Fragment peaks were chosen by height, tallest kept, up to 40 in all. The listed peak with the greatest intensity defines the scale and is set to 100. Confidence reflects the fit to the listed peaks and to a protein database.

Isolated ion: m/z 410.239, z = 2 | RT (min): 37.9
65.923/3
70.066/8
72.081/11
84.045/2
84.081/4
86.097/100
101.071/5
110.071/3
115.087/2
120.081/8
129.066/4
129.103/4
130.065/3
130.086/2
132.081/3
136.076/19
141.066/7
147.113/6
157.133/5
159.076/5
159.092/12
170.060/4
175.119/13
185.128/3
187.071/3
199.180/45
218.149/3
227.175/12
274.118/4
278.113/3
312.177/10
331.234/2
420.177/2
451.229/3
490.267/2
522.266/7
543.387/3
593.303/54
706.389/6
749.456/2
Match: IIAAFER
Confidence: almost certain, 99%
Mods: none
Bond coverage: 5 of 6
Protein: Isoleucine--tRNA ligase (ileS, A1B835)
Order not fixed by the main ion series: F5-E6
Annotation: 84.045 is Imm-E-H2O, 86.097 is Imm-L/I, 120.081 is Imm-F, 157.133 is internal IA-CO, 175.119 is y1, 185.128 is internal IA, 199.180 is a2, 227.175 is b2, 451.229 is y3, 522.266 is y4, 593.303 is y5, 706.389 is y6

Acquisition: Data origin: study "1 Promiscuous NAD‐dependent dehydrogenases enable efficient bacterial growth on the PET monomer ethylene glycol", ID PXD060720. The sample derives from Paracoccus denitrificans SD1. Conditions of this sample: material: cells. Protein digestion was performed with trypsin. The peptide ions were fragmented by HCD; the mass spectrometer was Orbitrap Exploris 480.